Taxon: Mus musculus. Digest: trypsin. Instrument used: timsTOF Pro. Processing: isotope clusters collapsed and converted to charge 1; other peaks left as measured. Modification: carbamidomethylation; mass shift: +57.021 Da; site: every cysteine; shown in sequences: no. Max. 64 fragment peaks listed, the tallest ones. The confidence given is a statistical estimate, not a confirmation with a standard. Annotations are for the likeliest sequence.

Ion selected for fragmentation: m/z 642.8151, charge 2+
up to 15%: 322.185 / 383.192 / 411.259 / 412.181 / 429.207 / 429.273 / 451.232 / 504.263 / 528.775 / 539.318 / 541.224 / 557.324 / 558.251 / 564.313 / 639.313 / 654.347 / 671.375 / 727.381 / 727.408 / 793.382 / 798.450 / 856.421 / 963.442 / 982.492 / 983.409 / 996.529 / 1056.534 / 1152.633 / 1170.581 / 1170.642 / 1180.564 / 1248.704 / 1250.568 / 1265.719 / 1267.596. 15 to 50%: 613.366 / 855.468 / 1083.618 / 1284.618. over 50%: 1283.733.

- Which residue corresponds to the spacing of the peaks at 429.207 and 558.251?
  Gap of 129.044 observed, consistent with residue mass 129.043 for glutamate (E).

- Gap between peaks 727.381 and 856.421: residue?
  The match is glutamate (E): gap 129.040, residue mass 129.043.

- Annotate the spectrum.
  y2: 322.185
y3: 451.232
y4: 564.313
y5: 727.381
y6: 856.421
y7: 1056.534
y7²⁺: 528.775
y8: 1170.581
b3: 429.207
b4: 558.251
b7: 963.442
b3-NH3: 412.181
b4-NH3: 541.224
precursor: 1284.618

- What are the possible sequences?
  NNK[Lactyl]EYLEFR
Confidence in the match: probable, 90%

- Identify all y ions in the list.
  y2, y3, y4, y5, y6, y7 and y8.

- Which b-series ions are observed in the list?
  b3, b4 and b7.

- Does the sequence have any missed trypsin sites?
  Zero missed sites.